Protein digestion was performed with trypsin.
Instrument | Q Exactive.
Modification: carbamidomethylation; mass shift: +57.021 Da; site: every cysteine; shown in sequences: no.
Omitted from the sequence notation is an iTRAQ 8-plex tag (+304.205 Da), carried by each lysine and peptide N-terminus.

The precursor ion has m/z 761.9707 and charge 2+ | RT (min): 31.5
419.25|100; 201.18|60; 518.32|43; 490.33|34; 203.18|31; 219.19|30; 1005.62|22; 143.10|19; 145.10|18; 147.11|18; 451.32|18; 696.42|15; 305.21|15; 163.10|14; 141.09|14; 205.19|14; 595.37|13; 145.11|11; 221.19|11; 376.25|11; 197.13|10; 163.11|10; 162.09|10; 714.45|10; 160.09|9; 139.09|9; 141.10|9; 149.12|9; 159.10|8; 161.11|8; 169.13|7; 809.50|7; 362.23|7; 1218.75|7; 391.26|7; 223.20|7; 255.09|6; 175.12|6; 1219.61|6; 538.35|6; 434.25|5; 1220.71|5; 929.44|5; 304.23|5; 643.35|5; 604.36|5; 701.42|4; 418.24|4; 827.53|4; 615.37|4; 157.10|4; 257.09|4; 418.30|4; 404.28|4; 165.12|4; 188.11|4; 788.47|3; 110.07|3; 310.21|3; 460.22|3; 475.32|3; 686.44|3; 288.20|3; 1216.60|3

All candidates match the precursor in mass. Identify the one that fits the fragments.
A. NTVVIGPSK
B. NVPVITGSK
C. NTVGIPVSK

B: NVPVITGSK.

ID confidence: near certain, 99%
Marked peaks: 451.32 is y1 | 538.35 is y2 | 595.37 is y3 | 696.42 is y4 | 809.50 is y5 | 1005.62 is y7 | 419.25 is b1 | 518.32 is b2 | 615.37 is b3 | 714.45 is b4 | 827.53 is b5 | 391.26 is a1 | 490.33 is a2 | 686.44 is a4 | 310.21 is internal-PVI | 305.21 is whole tag